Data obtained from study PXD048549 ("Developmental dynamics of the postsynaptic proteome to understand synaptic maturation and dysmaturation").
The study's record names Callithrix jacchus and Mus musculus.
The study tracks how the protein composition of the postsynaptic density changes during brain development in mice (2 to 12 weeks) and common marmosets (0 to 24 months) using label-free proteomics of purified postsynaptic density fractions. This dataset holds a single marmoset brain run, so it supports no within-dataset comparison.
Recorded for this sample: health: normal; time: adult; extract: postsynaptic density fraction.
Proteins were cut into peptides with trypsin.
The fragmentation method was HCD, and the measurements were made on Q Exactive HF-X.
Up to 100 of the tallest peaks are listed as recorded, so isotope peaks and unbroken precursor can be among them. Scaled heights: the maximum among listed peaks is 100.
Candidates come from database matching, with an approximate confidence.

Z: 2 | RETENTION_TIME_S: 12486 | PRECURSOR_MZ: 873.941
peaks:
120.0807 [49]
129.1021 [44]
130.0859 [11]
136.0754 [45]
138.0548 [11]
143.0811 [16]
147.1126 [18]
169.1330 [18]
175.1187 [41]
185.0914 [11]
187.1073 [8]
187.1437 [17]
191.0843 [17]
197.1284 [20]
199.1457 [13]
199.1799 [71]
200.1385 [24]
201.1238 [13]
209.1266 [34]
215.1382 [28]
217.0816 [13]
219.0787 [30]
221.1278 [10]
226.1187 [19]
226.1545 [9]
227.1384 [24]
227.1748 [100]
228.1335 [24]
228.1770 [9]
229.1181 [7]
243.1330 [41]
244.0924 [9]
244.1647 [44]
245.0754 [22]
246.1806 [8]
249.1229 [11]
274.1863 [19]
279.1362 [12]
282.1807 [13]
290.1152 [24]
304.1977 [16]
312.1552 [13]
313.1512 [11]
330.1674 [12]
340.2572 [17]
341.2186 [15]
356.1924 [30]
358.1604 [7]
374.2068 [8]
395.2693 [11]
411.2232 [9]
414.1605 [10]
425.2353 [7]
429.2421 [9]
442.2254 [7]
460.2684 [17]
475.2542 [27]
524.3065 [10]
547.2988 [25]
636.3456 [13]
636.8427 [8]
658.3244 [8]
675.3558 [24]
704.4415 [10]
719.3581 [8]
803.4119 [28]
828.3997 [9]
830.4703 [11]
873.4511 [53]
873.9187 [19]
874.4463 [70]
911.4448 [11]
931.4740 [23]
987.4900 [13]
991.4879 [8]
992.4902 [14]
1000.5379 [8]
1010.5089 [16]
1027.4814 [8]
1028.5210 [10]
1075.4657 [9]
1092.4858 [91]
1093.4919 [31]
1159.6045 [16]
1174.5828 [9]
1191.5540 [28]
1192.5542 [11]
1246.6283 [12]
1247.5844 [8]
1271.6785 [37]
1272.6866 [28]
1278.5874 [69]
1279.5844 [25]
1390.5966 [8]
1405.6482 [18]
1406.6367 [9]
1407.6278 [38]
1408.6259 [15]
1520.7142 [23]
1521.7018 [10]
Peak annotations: 175.1187 = y1 +R, 274.1863 = y2 +V, 460.2684 = y3 +W, 547.2988 = y4 +S, 675.3558 = y5 +Q, 803.4119 = y6 +Q, 931.4740 = y7 +Q, 1092.4858 = y8 +C[+58.0055], 1191.5540 = y9 +V, 1278.5874 = y10 +S, 1407.6278 = y11 +E, 1520.7142 = y12 +L, 227.1748 = b2 +IL, 340.2572 = b3 +L, 658.3244 = y5-NH3, 1075.4657 = y8-NH3, 1390.5966 = y11-NH3, 199.1799 = a2, 312.1552 = internal-LES-H2O, 330.1674 = internal-LES, 228.1770 = b2 iso1, 1093.4919 = y8 iso1, 1192.5542 = y9 iso1, 1279.5844 = y10 iso1, 1408.6259 = y11 iso1
Sequence: ILLESVC[+58.0055]QQQSWVR (confidence 0.90)
Modifications: carboxymethylation on C7
Chemical formula: C76H123N21O24S
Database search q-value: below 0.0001